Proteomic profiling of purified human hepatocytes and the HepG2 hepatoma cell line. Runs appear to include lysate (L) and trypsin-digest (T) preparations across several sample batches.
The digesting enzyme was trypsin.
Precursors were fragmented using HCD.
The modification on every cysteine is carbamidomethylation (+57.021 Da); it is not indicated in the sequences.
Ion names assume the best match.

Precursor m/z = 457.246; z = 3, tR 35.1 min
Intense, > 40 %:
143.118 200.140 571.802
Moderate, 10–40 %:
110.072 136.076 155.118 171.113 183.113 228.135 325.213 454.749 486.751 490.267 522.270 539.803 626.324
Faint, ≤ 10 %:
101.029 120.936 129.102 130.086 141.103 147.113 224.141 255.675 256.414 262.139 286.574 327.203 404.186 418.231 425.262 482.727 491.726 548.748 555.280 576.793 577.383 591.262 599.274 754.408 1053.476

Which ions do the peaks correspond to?
147.11 [y1] | 262.14 [y2] | 418.23 [y4] | 555.28 [y5] | 626.32 [y6] | 754.41 [y7] | 486.75 [y9^2] | 522.27 [y10^2] | 571.80 [y11^2] | 228.14 [b2] | 327.20 [b3] | 129.10 [y1-18] | 130.09 [y1-17] | 454.75 [y9-64^2] | 490.27 [y10-64^2] | 539.80 [y11-64^2] | 200.14 [a2] | 143.12 [internal-VA-28] | 171.11 [internal-VA] | 110.07 [imm. H]

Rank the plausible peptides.
NIVAAM(+15.99)KAHGVDK, probability 99%

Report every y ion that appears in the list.
y1, y2, y4, y5, y6, y7, y9, y10 and y11.